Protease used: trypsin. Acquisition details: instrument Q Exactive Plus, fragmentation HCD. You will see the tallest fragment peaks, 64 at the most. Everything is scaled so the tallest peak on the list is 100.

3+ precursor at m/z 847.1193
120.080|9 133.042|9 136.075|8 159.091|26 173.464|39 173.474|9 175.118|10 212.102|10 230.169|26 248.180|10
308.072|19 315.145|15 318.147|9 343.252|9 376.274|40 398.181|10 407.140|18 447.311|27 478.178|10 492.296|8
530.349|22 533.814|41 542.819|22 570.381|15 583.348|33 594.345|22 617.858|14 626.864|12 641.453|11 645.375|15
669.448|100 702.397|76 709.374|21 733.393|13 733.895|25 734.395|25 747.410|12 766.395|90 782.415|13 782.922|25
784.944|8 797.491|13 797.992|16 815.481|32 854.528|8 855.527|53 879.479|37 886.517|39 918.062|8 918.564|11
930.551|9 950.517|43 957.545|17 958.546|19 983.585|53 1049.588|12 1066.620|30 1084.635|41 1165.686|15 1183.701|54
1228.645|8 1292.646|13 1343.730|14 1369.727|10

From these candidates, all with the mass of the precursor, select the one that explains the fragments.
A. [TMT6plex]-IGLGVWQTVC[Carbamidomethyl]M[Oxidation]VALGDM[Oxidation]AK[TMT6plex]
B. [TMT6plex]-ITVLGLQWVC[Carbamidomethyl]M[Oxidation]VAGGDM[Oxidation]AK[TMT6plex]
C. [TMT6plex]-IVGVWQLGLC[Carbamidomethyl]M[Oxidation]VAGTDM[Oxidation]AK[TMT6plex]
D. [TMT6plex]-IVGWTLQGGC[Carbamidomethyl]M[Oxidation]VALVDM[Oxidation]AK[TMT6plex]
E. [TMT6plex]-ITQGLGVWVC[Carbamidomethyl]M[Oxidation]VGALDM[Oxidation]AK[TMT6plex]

Choice A, [TMT6plex]-IGLGVWQTVC[Carbamidomethyl]M[Oxidation]VALGDM[Oxidation]AK[TMT6plex]. Matching the b and y ions to the spectrum gives 16 for A, 6 for B, 5 for C, 6 for D and 10 for E.

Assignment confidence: 0.99
Labelled peaks: imm(C(cam)) = 133.042, imm(W) = 159.091, cleaved tag = 230.169, int(C[Carbamidomethyl]M[Oxidation]) = 308.072, int(WQ) = 315.145, int(M[Oxidation]VA) = 318.147, b1 = 343.252, y1 = 376.274, int(VC[Carbamidomethyl]M[Oxidation]) = 407.140, y2 = 447.311, int(C[Carbamidomethyl]M[Oxidation]VA) = 478.178, y3-CH4SO = 530.349, b4 = 570.381, y3 = 594.345, a5 = 641.453, y4-CH4SO = 645.375, b5 = 669.448, y5-CH4SO = 702.397, y4 = 709.374, y5 = 766.395, y6-CH4SO = 815.481, b6 = 855.527, y6 = 879.479, y7-CH4SO = 886.517, y7 = 950.517, b7 = 983.585, y8 = 1049.588, b8-H2O = 1066.620, b8 = 1084.635, b9-H2O = 1165.686, b9 = 1183.701, y10-CH4SO = 1292.646, b10 = 1343.730